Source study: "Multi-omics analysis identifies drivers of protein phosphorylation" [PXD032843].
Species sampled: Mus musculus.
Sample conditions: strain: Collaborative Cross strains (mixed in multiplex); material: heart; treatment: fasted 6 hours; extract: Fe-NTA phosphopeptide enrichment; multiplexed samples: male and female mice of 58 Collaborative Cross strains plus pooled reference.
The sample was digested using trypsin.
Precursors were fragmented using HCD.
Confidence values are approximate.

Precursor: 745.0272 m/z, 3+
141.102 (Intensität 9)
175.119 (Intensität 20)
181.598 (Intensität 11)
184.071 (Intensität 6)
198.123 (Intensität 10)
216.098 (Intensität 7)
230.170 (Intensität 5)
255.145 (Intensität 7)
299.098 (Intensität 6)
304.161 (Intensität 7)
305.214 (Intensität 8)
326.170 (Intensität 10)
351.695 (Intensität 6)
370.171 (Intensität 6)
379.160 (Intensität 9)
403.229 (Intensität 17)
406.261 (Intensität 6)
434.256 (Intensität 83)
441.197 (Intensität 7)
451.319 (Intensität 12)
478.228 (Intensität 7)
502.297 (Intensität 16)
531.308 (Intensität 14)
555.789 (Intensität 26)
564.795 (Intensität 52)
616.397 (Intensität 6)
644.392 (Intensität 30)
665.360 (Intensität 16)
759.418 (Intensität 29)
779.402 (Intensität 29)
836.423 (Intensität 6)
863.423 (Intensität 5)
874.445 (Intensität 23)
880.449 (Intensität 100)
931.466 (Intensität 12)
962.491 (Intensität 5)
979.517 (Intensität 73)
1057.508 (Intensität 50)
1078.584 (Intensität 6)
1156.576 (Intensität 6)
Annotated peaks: 175.119 -> y1 +R | 304.161 -> y2 +E | 403.229 -> y3 +V | 502.297 -> y4 +V | 665.360 -> y5 +Y | 779.402 -> y6 +N | 880.449 -> y7 +T | 979.517 -> y8 +V | 1078.584 -> y9 +V | 434.256 -> b1 +[+304.2071]-E | 531.308 -> b2 +P | 644.392 -> b3 +L | 759.418 -> b4 +D | 874.445 -> b5 +D | 931.466 -> b6 +G | 863.423 -> y7-NH3 | 962.491 -> y8-NH3 | 1057.508 -> b8-H3PO4 | 1156.576 -> b9-H3PO4 | 406.261 -> a1 | 616.397 -> a3 | 216.098 -> int(TN) | 326.170 -> int(PLD) | 379.160 -> int(TNY) | 441.197 -> int(PLDD) | 478.228 -> int(VTNY) | 305.214 -> whole tag
Putative IDs: {"[+304.2071]-EPLDDGGS[+79.9663]VVTNYVVER": "secure"}
PTMs: a TMTpro tag on the N-terminus and phosphorylation on S8
Explained intensity: 79%
Protein's organism: Mus musculus
Neutral mass: 2232.060 Da
Residues the ladder does not order: G7-S8